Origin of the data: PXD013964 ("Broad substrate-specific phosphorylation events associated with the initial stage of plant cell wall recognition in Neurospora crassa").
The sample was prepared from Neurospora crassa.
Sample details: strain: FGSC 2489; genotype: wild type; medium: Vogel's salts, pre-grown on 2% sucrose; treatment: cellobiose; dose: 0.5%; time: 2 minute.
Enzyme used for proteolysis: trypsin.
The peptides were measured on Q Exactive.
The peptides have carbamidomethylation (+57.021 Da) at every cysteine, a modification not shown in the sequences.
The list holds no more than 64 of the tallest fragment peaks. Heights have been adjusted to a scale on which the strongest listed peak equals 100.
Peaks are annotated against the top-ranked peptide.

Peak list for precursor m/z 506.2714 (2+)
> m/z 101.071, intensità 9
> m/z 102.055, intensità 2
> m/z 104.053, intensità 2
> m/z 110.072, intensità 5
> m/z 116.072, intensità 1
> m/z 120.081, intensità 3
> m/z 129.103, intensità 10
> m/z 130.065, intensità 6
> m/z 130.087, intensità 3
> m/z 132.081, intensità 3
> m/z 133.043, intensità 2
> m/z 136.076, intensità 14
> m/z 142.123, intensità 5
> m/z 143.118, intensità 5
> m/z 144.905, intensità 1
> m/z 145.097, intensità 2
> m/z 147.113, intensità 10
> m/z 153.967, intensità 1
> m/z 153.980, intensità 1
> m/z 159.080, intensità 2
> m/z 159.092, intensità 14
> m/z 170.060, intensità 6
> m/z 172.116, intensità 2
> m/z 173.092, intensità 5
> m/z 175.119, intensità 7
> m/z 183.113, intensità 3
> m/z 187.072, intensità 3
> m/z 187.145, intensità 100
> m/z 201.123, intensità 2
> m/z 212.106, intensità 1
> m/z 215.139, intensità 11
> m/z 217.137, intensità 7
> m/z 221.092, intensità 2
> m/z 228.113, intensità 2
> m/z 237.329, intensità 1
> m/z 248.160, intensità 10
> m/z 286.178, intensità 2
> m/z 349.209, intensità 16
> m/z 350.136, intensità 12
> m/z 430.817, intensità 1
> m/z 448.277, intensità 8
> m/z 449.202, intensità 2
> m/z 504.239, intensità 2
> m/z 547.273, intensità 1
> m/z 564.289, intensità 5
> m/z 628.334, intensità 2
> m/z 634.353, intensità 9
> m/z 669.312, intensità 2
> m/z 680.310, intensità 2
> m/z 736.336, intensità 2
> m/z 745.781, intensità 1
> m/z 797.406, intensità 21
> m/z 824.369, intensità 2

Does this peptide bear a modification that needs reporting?
No, none to report.

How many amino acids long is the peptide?
9 residues long.

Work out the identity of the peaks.
102.055  immonium E
129.103  y(1)-H2O
130.087  y(1)-NH3
136.076  immonium Y
147.113  y(1)
183.113  internal-VT-H2O
187.072  internal-GE
187.145  a(2)
201.123  internal-VT
215.139  b(2)
221.092  internal-YG
248.160  y(2)
349.209  y(3)
350.136  internal-YGE
448.277  y(4)
449.202  internal-YGEV
797.406  y(7)

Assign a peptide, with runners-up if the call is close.
TIYGEVTTK
Probability correct: 99%
Not ruled out: n/a

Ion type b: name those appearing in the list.
b2.